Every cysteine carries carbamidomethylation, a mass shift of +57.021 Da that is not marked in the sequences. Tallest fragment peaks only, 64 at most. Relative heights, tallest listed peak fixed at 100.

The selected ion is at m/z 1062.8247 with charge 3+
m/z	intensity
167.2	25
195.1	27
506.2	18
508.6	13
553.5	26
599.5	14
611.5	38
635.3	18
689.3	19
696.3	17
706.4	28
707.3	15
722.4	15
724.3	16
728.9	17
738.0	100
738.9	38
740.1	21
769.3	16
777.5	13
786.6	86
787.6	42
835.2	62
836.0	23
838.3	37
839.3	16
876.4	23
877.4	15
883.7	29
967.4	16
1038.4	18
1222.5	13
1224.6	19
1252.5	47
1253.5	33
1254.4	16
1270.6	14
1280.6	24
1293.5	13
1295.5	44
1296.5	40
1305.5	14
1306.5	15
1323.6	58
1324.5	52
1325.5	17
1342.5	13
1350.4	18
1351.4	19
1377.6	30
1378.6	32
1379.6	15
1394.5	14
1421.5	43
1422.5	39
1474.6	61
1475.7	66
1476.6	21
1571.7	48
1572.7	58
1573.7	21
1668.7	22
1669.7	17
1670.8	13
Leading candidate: not identified

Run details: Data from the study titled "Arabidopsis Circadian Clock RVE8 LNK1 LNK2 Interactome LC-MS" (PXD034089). The sample was prepared from Arabidopsis thaliana. Sample conditions: material: seedlings; medium: half-strength Murashige and Skoog agar with 1% sucrose; setting: 12 h light:12 h dark, 22 °C; treatment: RVE8-HFC bait; genotype: RVE8p::RVE8-HFC in rve8-1 mutant; time: ZT9. Data acquired on Orbitrap Fusion Lumos. Low-resolution MS/MS; allow 0.5 m/z on fragment masses.